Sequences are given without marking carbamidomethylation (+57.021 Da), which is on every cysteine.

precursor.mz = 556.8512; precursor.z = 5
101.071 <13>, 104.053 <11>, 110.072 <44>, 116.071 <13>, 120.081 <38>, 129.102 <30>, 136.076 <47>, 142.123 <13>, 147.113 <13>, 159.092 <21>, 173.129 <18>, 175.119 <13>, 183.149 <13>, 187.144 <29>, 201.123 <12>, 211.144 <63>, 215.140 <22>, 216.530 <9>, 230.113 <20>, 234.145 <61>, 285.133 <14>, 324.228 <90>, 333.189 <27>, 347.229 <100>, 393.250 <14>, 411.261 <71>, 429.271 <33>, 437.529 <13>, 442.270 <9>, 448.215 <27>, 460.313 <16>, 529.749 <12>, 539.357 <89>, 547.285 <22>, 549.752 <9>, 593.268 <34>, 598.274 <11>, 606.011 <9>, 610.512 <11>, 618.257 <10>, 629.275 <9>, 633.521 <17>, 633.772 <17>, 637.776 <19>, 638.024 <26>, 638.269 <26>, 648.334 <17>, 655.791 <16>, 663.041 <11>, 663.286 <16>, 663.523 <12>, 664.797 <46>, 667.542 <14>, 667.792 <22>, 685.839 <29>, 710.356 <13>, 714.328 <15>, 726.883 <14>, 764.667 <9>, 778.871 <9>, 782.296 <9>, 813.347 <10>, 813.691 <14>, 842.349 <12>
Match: LTQFHFHWGNSN[+0.9840]DHGSEHTVDGTR
Estimated confidence: 0.40
Could also be: LTQFHFHWGN[+0.9840]SNDHGSEHTVDGTR (confidence 0.30); LTQFHFHWGNSNDHGSEHTVDGTR picked at isotope +1 (confidence 0.10); other (confidence 0.20)
Neutral mass: 2779.220 Da
Peaks accounted for for the leading candidate: 101.071: Q immonium | 110.072: H immonium | 120.081: F immonium | 159.092: W immonium | 175.119: y1+ | 187.144: a2+ | 215.140: b2+ | 333.189: y3+ | 437.529: y12+++ | 448.215: y4+ | 529.749: y10++ | 547.285: y5+ | 598.274: y11++ | 648.334: y6+ | 655.791: y12++ | 813.347: y21+++ | 842.349: y16++

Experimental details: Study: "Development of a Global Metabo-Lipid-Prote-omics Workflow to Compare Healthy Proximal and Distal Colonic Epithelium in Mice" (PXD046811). Organism: Mus musculus. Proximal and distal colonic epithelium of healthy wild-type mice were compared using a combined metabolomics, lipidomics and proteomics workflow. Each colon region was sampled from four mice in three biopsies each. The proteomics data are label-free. Experimental condition: genotype: wild type; health: healthy. The proteins had been digested by trypsin. Note that the data were acquired on Q Exactive HF-X with HCD fragmentation.